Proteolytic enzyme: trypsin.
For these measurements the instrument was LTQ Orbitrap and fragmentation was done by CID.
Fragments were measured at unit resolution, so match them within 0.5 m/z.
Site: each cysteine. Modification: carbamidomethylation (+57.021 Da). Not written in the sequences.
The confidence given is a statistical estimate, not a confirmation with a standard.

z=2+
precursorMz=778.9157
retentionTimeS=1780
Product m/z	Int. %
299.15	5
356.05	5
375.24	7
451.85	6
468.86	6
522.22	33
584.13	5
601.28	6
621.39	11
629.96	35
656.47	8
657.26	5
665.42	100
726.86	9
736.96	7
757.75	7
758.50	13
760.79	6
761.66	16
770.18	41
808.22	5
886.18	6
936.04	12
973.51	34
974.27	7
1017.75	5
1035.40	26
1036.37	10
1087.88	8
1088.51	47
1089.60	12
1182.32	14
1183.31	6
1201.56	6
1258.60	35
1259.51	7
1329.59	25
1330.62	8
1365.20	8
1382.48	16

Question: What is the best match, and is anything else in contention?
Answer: NIAGIDSQHVFTVR
Probability: 0.99

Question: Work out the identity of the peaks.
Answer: 375.24 (y3) | 522.22 (y4) | 621.39 (y5) | 758.50 (y6) | 973.51 (y8) | 1088.51 (y9) | 1201.56 (y10) | 601.28 (y10^2) | 1258.60 (y11) | 629.96 (y11^2) | 1329.59 (y12) | 665.42 (y12^2) | 299.15 (b3) | 356.05 (b4) | 584.13 (b6) | 1035.40 (b10) | 1182.32 (b11) | 1382.48 (b13) | 656.47 (y12-18^2) | 770.18 (precursor-18^2) | 1036.37 (b10 M+1) | 1089.60 (y9 M+1) | 1183.31 (b11 M+1) | 1259.51 (y11 M+1) | 1330.62 (y12 M+1)

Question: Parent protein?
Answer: NADPH-dependent 2,4-dienoyl-CoA reductase/sulfur reductase-like enzyme (C8U37_10848, A0A2T5IKY5), residues 123 to 136.

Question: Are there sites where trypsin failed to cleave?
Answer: Zero.

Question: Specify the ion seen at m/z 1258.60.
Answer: m/z 1258.60 is identified as y11, representing the last 11 residues (GIDSQHVFTVR), charge 1+.